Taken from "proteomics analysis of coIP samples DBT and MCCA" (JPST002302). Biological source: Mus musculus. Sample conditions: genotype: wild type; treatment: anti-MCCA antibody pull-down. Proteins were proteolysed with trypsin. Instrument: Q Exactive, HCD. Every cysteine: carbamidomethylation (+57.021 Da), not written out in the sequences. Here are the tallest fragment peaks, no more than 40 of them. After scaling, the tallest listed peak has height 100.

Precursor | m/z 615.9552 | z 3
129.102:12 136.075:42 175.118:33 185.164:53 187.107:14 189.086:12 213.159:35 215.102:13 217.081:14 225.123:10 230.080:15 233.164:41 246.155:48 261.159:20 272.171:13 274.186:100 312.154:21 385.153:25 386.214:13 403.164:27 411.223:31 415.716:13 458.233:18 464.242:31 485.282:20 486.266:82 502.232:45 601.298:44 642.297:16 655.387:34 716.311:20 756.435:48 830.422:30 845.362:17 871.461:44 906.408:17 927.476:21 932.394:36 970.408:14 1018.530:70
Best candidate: [Acetyl]-VTCVVVDVSEDDPDVR
ID confidence: 0.90
Mods: acetylation on the N-terminus; Formula: C76H124N20O31S; Share of listed intensity explained: 36%; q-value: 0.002; Source protein: MAb 110 heavy chain (HC, A0A0F7QZE4); Neutral mass: 1844.844 Da; Stretches of unproven order: V1-C3, V6-V8, E10-D12, P13-D14
Peak assignments:
129.102 12 n/a
136.075 42 n/a
175.118 33 y1
185.164 53 n/a
187.107 14 n/a
189.086 12 n/a
213.159 35 n/a
215.102 13 n/a
217.081 14 n/a
225.123 10 b2-H2O
230.080 15 n/a
233.164 41 n/a
246.155 48 n/a
261.159 20 n/a
272.171 13 n/a
274.186 100 y2
312.154 21 int PDV
385.153 25 b3-H2O
386.214 13 n/a
403.164 27 b3
411.223 31 n/a
415.716 13 n/a
458.233 18 n/a
464.242 31 n/a
485.282 20 n/a
486.266 82 y4
502.232 45 b4
601.298 44 b5
642.297 16 n/a
655.387 34 n/a
716.311 20 n/a
756.435 48 n/a
830.422 30 n/a
845.362 17 y7
871.461 44 n/a
906.408 17 n/a
927.476 21 n/a
932.394 36 y8
970.408 14 n/a
1018.530 70 n/a